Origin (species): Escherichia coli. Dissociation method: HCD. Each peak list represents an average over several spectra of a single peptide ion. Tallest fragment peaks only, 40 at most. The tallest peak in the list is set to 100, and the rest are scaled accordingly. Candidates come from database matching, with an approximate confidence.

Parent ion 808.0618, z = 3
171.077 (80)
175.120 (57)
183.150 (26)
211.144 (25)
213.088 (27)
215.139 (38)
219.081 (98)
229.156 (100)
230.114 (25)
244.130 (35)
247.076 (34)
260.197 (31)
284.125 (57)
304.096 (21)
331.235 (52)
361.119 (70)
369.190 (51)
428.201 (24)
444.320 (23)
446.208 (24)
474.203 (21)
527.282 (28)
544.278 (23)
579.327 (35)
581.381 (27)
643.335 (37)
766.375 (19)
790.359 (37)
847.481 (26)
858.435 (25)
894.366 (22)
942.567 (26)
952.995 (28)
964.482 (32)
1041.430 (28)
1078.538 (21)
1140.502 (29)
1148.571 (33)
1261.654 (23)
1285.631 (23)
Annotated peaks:
219.081 → a2+
247.076 → b2+
260.197 → y2+
284.125 → internal PDA
304.096 → b3+
331.235 → y3+
361.119 → b4+
444.320 → y4+
446.208 → a5+
474.203 → b5+
581.381 → y5+
847.481 → y7+
1148.571 → y10+
1261.654 → y11+
Potential peptides:
- DMGGLPDALF[+44.9851]VIDADHEHIAIK, secure, 99%
PTMs: nitration on F10
Molecular formula: C106H164N28O35S
Calculated mass: 2421.1635 Da
Bonds covered: 11 of 21
Protein match: Small ribosomal subunit protein uS2 (rpsB, P0A7V0)
Location: 153-174